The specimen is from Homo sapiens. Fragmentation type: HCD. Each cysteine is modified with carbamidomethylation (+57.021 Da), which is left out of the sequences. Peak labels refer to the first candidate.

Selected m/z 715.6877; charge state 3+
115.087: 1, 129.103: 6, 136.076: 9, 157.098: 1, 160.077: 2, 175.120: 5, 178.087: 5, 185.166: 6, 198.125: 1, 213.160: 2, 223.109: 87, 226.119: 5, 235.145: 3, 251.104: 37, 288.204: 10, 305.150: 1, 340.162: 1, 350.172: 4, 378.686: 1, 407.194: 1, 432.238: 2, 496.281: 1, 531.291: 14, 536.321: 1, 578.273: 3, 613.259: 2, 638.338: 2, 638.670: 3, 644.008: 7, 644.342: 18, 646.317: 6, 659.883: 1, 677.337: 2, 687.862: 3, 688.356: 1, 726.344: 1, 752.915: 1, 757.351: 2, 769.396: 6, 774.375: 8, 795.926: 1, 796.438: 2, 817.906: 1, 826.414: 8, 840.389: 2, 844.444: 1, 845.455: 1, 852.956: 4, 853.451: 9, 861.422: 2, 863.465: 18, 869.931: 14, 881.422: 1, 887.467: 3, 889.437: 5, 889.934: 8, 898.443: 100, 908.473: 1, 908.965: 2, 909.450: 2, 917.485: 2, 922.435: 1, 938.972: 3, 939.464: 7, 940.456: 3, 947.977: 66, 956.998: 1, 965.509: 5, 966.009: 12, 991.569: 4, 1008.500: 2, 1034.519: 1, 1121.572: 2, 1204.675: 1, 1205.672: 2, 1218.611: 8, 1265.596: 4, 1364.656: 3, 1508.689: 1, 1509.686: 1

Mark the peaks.
ion	m/z
y1	175.120
y2	288.204
y4	531.291
y5	646.317
y6	774.375
y7	887.467
y9	1121.572
y10	1218.611
y11^2	687.862
y12^2	769.396
y13^2	826.414
y14^2	869.931
y15^2	898.443
y16^2	947.977
b2	251.104
b3	350.172
b4	407.194
y6-NH3	757.351
y6-H2O^2	378.686
y13-NH3^2	817.906
y14-NH3^2	861.422
y15-H2O^2	889.437
y15-NH3^2	889.934
y16-H2O^2	938.972
y16-NH3^2	939.464
b12-H2O^2	677.337
a2	223.109
VG-CO internal	129.103
VG internal	157.098
immonium Y	136.076

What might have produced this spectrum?
1. SYVGSNYRPSFLQDNELR (prob. 0.99)

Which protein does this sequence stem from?
Basic helix-loop-helix ARNT-like protein 2 (BMAL2, Q8WYA1), residues 166 to 183.

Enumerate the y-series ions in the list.
y1, y2, y4, y5, y6, y7, y9, y10, y11, y12, y13, y14, y15 and y16.

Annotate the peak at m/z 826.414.
m/z 826.414 is assigned as y13^2, that is, the last 13 residues (NYRPSFLQDNELR), charge 2+.

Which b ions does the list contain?
b2, b3 and b4.